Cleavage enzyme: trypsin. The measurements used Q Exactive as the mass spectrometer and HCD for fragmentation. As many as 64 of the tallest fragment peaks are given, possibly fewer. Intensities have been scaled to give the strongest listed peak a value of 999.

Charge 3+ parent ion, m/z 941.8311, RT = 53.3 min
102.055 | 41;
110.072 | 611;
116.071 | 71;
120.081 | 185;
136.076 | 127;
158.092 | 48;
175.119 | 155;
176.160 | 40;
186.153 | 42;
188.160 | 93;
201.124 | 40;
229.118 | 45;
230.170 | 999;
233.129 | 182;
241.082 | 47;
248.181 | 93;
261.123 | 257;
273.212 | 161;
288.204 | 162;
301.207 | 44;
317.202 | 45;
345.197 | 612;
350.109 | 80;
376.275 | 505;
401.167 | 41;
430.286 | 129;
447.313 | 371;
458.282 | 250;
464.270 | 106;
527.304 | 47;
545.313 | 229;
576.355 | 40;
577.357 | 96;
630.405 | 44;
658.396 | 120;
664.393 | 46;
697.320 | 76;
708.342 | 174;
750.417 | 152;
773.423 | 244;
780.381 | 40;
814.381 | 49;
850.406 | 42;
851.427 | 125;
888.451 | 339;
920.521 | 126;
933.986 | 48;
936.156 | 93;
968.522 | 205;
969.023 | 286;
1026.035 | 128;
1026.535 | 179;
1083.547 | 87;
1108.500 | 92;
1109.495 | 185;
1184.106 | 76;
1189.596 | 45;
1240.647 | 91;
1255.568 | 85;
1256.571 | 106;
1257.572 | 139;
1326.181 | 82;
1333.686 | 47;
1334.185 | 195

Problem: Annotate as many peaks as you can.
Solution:
  376.275 y1 +K(+229.16)
  447.313 y2 +A
  576.355 y3 +E
  750.417 y5 +SS
  920.521 y7 +GI
  968.522 y16^2
  1026.035 y17^2 +D
  1083.547 y18^2 +D
  345.197 b1 +(+229.16)-D
  458.282 b2 +L
  545.313 b3 +S
  658.396 b4 +I
  773.423 b5 +D
  888.451 b6 +D
  1333.686 y11-NH3
  527.304 b3-H2O
  317.202 a1
  430.286 a2
  630.405 a4
  936.156 precursor-NH3^3
  102.055 immonium E
  230.170 intact tag
  969.023 y16^2+i
  1026.535 y17^2+i

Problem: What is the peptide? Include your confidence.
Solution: (+229.16)-DLSIDDTSQIRVEAMGISSEAK(+229.16)
Confidence: 99%

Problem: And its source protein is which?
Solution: Titin (Ttn, A2ASS6), residues 13778 to 13799.

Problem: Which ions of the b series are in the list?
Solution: b1, b2, b3, b4, b5 and b6.

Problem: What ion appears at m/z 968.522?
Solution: m/z: 968.522 | Ion: y16^2 | Description: the last 16 residues (TSQIRVEAMGISSEAK), charge 2+

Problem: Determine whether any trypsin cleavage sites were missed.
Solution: The chain stayed uncut after R11, which makes 1.